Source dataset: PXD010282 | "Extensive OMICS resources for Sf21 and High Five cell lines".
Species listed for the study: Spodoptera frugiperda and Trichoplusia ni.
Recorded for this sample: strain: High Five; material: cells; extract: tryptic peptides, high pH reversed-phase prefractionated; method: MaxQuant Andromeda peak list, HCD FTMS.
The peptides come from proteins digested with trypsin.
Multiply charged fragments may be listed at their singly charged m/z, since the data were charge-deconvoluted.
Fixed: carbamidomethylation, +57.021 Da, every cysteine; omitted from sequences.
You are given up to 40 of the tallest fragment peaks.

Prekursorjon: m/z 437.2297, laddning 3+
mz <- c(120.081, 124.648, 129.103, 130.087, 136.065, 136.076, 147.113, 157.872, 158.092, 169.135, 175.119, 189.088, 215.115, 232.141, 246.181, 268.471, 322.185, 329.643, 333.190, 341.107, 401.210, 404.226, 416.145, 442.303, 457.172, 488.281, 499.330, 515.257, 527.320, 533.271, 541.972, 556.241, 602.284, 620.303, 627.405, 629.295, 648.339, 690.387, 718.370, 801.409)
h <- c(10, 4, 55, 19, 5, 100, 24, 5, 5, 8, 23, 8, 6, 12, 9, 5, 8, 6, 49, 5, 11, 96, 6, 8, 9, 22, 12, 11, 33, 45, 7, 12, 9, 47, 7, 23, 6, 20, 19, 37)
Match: KVLGEYSEATGR
Chance of being right: 0.99
Alternatives: none
PTMs: none | Elemental formula: C56H92N16O20 | Calculated mass: 1308.6674 Da | Precursor error: -0.1 ppm | Share of listed intensity explained: 58% | Bonds covered: 7 of 11
Ion assignments: 175.119 y1, 232.141 y2, 333.190 y3, 404.226 y4, 533.271 y5, 620.303 y6, 527.320 b5, 690.387 b6, 158.092 y1-17, 215.115 y2-17, 515.257 y5-18, 602.284 y6-18, 499.330 a5, 136.076 imm Y